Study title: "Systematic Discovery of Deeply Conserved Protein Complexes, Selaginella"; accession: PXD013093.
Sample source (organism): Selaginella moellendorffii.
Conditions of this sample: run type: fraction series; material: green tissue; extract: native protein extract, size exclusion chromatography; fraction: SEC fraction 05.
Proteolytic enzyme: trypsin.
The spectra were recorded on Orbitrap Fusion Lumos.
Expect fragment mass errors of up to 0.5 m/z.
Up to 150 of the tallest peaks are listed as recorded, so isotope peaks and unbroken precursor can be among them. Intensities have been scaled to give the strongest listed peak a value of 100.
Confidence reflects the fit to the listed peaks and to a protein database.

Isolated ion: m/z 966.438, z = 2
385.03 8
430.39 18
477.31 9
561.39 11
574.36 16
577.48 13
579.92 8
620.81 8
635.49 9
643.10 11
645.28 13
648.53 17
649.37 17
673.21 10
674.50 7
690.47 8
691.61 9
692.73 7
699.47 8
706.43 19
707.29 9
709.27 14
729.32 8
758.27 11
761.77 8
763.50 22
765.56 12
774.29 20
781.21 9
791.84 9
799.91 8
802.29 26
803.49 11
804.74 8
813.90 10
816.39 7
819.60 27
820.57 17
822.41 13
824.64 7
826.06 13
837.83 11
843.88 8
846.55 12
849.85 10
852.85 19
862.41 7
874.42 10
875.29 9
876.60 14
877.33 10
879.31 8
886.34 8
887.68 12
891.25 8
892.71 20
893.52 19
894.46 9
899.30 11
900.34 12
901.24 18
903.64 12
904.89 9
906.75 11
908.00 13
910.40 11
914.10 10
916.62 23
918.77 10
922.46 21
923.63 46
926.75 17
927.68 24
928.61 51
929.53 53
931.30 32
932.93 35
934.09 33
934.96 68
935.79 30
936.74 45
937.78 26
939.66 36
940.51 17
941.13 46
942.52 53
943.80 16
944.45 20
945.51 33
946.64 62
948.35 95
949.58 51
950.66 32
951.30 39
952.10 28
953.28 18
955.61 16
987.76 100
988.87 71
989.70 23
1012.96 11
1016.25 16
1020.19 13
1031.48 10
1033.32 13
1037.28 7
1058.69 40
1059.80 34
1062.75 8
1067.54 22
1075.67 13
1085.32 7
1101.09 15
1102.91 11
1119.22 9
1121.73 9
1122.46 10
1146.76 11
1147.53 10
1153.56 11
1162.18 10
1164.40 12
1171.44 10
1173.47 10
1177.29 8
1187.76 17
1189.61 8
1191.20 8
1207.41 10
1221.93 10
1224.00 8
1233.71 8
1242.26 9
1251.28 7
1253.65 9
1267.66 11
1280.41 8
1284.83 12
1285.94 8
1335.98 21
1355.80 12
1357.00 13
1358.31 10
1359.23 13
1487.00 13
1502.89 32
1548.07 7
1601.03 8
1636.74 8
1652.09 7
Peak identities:
y4 430.39
y5 +M[Oxidation] 577.48
y6 +A 648.53
y7 +I 761.77
y9 +PE 987.76
y10 +A 1058.69
y11 +E 1187.76
b5 574.36
b8 +GNE 874.42
b9 +A 945.51
b13 1355.80
b14 +M[Oxidation] 1502.89
b11-H2O 1153.56
b12-NH3 1267.66
a8 846.55
b12 or y12-NH3 1284.83
y9 isotope 988.87
y10 isotope 1059.80
b13 isotope 1357.00
Leading candidate: ITDEDGNEAPEIAM[Oxidation]PTGR
Posterior probability: 99%
Mods: oxidation on M14
Molecular formula: C78H126N22O33S
Calculated monoisotopic mass: 1930.8578 Da
Bonds covered: 8 of 17
Order not shown by the fragments: I1-D5, G6-N7, P10-E11, P15-R18